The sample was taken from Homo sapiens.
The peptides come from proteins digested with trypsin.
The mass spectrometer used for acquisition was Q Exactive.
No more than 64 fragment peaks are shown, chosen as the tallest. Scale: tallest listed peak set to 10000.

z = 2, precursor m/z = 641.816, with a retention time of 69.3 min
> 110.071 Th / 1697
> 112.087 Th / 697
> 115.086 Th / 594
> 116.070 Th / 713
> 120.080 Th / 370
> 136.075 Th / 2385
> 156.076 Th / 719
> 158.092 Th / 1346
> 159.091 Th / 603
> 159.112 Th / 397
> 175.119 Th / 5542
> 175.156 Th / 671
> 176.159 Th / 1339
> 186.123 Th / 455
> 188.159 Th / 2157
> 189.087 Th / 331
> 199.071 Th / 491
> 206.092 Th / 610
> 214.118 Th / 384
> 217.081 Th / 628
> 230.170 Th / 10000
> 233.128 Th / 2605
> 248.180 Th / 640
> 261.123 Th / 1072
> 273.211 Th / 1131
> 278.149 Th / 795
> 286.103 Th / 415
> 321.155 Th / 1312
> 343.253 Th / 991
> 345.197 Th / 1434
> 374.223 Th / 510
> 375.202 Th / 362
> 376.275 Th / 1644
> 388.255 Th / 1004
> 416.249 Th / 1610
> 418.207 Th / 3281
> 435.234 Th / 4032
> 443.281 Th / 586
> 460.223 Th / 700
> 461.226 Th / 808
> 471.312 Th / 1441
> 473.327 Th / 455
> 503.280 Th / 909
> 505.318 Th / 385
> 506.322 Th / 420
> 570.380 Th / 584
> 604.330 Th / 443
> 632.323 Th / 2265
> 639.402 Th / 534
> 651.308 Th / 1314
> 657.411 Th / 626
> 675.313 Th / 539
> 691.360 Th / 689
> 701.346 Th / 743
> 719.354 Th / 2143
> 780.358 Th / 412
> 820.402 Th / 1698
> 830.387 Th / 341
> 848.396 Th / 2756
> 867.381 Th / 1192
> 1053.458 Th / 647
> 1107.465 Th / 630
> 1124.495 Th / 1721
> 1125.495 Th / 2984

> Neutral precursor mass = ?
The expression (m/z − 1.00728) × 2 evaluates to 1281.617 Da.

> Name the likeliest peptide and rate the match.
(tmt)-WSESEPYR
Estimated confidence: near certain
Lower-ranked matches: none

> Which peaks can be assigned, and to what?
112.087 -> imm R-NH3, 136.075 -> imm Y, 158.092 -> y(1)-NH3, 159.091 -> imm W, 175.119 -> y(1), 189.087 -> internal SE-CO, 199.071 -> internal SE-H2O, 217.081 -> internal SE, 230.170 -> intact tag, 233.128 -> internal PY-CO, 261.123 -> internal PY, 321.155 -> y(2)-NH3, 388.255 -> a(1), 416.249 -> b(1), 418.207 -> y(3)-NH3, 435.234 -> y(3), 503.280 -> b(2), 604.330 -> a(3), 632.323 -> b(3), 651.308 -> y(5), 691.360 -> a(4), 701.346 -> b(4)-H2O, 719.354 -> b(4), 780.358 -> y(6), 820.402 -> a(5), 830.387 -> b(5)-H2O, 848.396 -> b(5), 867.381 -> y(7)

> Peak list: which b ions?
b1, b2, b3, b4 and b5.

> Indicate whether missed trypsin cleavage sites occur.
None.

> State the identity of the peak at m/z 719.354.
Identity of m/z 719.354: b(4) - the first 4 residues (WSES), charge 1+.